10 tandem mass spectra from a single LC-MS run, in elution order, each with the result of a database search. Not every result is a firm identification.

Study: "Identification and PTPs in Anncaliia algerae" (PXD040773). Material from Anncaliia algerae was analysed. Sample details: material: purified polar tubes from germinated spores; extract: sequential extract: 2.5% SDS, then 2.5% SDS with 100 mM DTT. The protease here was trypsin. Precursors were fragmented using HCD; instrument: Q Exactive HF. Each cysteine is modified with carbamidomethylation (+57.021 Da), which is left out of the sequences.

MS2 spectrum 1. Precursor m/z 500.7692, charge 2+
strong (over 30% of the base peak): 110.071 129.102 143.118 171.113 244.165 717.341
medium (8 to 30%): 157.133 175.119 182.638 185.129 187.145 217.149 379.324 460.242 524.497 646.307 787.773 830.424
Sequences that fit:
* GILAADESPK | 0.99
Modifications: none
Bonds covered: 5 of 9
Neutral mass: 999.524 Da
Assignments:
129.102: y1-H2O
143.118: a2
157.133: internal LA-CO
171.113: b2
185.129: internal LA
244.165: y2
460.242: y4
646.307: y6
717.341: y7
830.424: y8

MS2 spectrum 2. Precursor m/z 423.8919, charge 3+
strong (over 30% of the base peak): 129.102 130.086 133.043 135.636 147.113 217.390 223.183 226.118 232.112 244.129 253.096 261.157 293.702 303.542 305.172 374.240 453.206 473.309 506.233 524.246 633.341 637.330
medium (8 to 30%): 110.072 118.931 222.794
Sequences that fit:
* SIHDALCVLNK | 0.99
Modifications: only the fixed ones
Bonds covered: 7 of 10
Neutral mass: 1268.654 Da
Assignments:
110.072: H immonium
129.102: y1-H2O
130.086: y1-NH3
133.043: C(cam) immonium
147.113: y1
244.129: y2-NH3
253.096: internal HD
261.157: y2
374.240: y3
453.206: b4
473.309: y4
506.233: b5-H2O
524.246: b5
633.341: y5
637.330: b6

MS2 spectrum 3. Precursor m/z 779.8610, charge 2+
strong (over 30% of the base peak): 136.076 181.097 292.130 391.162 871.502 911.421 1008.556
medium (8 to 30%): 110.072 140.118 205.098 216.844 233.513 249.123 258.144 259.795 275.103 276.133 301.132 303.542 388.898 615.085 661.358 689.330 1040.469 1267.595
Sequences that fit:
* YQLNEGDGAFYGPK | 0.60
Neutral mass: 1557.707 Da
Assignments:
136.076: Y immonium
275.103: b2-NH3
276.133: internal GAF
292.130: b2
391.162: internal DGAF
689.330: y13-H2O 2+
911.421: y9
1040.469: y10
1267.595: y12

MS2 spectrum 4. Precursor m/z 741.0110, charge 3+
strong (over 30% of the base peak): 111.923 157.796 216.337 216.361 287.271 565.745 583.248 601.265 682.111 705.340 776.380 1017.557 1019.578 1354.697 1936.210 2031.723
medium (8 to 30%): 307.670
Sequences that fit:
* SHRDESSPYAAMLAATDAAEK | 0.60
Neutral mass: 2220.011 Da
Assignments:
565.745: b10 2+
601.265: b11 2+
705.340: y7
776.380: y8

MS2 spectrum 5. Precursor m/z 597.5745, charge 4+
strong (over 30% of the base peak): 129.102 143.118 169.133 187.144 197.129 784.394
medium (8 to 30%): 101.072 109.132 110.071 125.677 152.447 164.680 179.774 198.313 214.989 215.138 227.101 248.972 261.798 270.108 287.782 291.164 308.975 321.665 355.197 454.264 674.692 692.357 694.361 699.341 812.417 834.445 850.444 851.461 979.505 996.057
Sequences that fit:
* AVPVPEKVPSLNACIIGHVDSGK | 0.90
Modifications: only the fixed ones
Bonds covered: 6 of 22
Neutral mass: 2386.269 Da
Assignments:
110.071: H immonium
129.102: y1-H2O
143.118: a2
291.164: y3
321.665: y6 2+
355.197: internal PEK
454.264: internal VPEK
692.357: y13 2+
699.341: y7
784.394: y15 2+
812.417: y8

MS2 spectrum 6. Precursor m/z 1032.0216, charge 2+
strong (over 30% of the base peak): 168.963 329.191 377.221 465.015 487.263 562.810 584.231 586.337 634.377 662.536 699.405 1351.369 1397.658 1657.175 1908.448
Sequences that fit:
* QDIEDLESSPHIIVGTPGR | 0.60
Neutral mass: 2062.029 Da
Assignments:
329.191: y3
487.263: y5
584.231: b5-NH3
586.337: y6
699.405: y7

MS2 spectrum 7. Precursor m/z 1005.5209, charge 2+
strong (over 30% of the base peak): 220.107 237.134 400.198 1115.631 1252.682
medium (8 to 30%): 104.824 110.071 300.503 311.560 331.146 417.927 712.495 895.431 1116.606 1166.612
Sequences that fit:
* VACIGAWHPANVLYSVPR | 0.60
Neutral mass: 2009.027 Da
Assignments:
110.071: H immonium
331.146: b3
895.431: b8
1115.631: y10
1252.682: y11

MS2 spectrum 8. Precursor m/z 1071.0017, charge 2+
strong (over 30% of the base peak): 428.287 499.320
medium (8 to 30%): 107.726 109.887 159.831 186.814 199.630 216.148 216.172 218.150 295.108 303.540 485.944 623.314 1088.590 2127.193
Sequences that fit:
* GESIFSNASCTTNCLAPLAK | 0.60
Neutral mass: 2139.989 Da
Assignments:
218.150: y2
428.287: y4
499.320: y5
1088.590: y10

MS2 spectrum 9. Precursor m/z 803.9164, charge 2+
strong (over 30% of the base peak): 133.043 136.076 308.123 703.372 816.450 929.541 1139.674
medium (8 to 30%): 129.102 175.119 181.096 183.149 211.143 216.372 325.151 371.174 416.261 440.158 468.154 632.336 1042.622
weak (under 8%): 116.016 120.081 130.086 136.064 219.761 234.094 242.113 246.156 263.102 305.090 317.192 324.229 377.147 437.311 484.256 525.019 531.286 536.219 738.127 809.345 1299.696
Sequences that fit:
* SGYCPILIATDVAAR | 0.99
Modifications: only the fixed ones
Bonds covered: 12 of 14
Neutral mass: 1605.818 Da
Assignments:
133.043: C(cam) immonium
136.076: Y immonium
175.119: y1
183.149: internal PI-CO
211.143: internal PI
246.156: y2
308.123: b3
317.192: y3
324.229: internal PIL
371.174: internal CPI
416.261: y4
437.311: internal PILI
440.158: a4
468.154: b4
484.256: internal CPIL
531.286: y5
632.336: y6
703.372: y7
816.450: y8
929.541: y9
1042.622: y10
1139.674: y11
1299.696: y12

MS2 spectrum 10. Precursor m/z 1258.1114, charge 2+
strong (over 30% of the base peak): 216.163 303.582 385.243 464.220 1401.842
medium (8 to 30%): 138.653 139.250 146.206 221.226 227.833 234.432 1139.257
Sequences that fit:
* GILTLDYPIEHGIVNDWDGMEK | 0.60
Neutral mass: 2514.208 Da
Assignments:
385.243: b4
464.220: y4